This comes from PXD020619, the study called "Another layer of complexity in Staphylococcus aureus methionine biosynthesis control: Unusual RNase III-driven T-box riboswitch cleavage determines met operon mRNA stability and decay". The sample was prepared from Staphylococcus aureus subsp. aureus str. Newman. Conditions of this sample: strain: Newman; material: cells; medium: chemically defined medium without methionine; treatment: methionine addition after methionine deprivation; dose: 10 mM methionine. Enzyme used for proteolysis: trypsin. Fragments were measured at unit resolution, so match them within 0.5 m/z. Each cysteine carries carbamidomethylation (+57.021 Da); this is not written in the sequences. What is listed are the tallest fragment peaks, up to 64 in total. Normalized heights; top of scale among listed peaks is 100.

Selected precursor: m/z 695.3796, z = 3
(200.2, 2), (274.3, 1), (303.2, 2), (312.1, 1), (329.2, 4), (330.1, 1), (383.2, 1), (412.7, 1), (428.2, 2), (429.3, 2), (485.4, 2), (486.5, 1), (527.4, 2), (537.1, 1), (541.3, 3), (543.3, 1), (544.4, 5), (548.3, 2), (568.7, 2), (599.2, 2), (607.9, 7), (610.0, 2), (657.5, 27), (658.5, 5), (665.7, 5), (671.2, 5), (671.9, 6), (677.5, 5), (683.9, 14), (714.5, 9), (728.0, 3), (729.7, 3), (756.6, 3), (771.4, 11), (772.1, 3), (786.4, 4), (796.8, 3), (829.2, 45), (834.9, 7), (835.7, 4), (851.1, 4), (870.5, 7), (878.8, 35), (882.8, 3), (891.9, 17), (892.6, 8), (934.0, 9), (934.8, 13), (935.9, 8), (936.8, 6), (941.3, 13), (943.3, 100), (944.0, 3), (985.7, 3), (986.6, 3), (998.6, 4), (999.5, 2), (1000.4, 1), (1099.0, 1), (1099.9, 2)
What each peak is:
- 329.2: b3
- 544.4: y5
- 607.9: b11²⁺
- 657.5: y6
- 658.5: y6+i
- 714.5: b13²⁺
- 728.0: y13²⁺
- 756.6: y7
- 771.4: b14²⁺ or y14²⁺
- 829.2: y15²⁺
- 870.5: y8
- 878.8: y16²⁺
- 891.9: b16²⁺
- 934.0: y17-H2O²⁺
- 941.3: b17²⁺
- 943.3: y17²⁺
- 985.7: y9
First choice: AQEVDSIDKLDNVIQIVGK
Est. probability: 99%
Alternative assignments: none found
PTMs: none | Molecular formula: C90H154N24O32 | Theoretical neutral mass: 2083.1161 Da | Backbone bonds with an ion: 11 of 18 | From protein: Uncharacterized protein (NWMN_0925, A0A0H3K807) | Residues: 232-250 | Taxon: Staphylococcus aureus | Order not fixed by the main ion series: A1-Q2, D5-S6, I7-L10, Q15-I16, G18-K19